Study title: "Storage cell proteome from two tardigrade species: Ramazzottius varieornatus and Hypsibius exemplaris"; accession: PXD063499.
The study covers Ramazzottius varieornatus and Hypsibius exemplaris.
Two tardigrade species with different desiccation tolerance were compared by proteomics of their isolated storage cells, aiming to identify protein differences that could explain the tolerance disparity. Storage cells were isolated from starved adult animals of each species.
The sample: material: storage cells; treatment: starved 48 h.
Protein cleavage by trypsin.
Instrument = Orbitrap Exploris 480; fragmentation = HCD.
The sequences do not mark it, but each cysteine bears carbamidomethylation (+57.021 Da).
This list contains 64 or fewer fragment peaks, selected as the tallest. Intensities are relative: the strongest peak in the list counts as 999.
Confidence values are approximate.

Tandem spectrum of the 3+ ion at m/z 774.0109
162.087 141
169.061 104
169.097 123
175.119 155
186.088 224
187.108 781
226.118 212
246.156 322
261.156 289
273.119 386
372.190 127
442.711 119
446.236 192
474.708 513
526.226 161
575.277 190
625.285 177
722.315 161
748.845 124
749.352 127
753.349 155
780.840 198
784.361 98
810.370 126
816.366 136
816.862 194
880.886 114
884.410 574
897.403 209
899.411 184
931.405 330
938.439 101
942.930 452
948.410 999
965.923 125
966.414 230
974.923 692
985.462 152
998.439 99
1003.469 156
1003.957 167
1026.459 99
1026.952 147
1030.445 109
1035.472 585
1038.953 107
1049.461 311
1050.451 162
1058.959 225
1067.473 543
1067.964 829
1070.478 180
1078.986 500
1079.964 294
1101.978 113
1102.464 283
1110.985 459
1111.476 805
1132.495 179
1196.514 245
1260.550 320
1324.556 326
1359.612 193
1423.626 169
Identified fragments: 175.119: y1, 246.156: y2, 446.236: y4, 575.277: y5, 722.315: y6, 948.410: y8, 474.708: y8²⁺, 1049.461: y9, 1196.514: y10, 1324.556: y11, 1423.626: y12, 780.840: y13²⁺, 816.366: y14²⁺, 880.886: y15²⁺, 931.405: y16²⁺, 974.923: y17²⁺, 1038.953: y18²⁺, 1067.473: y19²⁺, 1110.985: y20²⁺, 187.108: b2, 372.190: b4, 897.403: b9, 884.410: y8-CH4SO, 442.711: y8-CH4SO²⁺, 985.462: y9-CH4SO, 1132.495: y10-CH4SO, 1260.550: y11-CH4SO, 748.845: y13-CH4SO²⁺, 784.361: y14-CH4SO²⁺, 899.411: y16-CH4SO²⁺, 942.930: y17-CH4SO²⁺, 965.923: y17-H2O²⁺, 966.414: y17-NH3²⁺, 1030.445: y18-NH3²⁺, 1058.959: y19-NH3²⁺, 1078.986: y20-CH4SO²⁺, 1101.978: y20-H2O²⁺, 1102.464: y20-NH3²⁺, 169.097: b2-H2O, 226.118: b3-H2O, 186.088: int(GQ), 273.119: int(SGQ), 749.352: y13-CH4SO²⁺+i, 816.862: y14²⁺+i
Putative peptide: VSGQSTEAHVQM[Oxidation]TPEM[Oxidation]EAEAR, almost certain, 99%
Elemental formula: C92H150N28O38S2
Calculated mass: 2319.0107 Da
Precursor error: +0.1 ppm
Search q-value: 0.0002
Residues the ladder does not order: P14-E15, A18-E19